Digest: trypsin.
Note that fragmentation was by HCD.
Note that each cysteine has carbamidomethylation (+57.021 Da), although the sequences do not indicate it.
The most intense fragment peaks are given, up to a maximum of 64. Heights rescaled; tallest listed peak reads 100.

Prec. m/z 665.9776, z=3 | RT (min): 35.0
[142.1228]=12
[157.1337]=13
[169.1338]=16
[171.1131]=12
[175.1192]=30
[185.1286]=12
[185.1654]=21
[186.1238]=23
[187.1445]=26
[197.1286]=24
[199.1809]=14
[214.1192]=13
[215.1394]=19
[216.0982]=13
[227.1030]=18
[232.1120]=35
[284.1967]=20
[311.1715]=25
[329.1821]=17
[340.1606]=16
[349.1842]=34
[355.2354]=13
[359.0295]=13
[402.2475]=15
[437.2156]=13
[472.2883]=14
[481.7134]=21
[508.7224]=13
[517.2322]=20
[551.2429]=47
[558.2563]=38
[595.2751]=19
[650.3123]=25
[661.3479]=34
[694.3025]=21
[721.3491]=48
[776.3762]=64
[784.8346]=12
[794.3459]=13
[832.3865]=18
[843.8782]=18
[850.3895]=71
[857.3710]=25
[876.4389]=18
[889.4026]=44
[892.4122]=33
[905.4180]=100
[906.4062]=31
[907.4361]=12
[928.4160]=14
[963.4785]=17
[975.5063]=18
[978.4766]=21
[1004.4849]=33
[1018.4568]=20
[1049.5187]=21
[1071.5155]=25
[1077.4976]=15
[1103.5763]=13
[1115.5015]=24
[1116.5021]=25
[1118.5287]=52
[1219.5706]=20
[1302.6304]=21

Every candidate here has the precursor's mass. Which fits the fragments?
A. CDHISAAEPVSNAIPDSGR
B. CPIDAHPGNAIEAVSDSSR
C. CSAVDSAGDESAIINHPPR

Option B. Series b and y, matched ions: 1 for A, 11 for B and 1 for C.

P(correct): 0.99
Identified fragments:
175.1192  y1
340.1606  internal PGNA
349.1842  y3
437.2156  internal IDAH
481.7134  b9^2
508.7224  b10-NH3^2
517.2322  b10^2
551.2429  y5
650.3123  y6
694.3025  b6
721.3491  y7
832.3865  y8-H2O
850.3895  y8
963.4785  y9
1302.6304  y13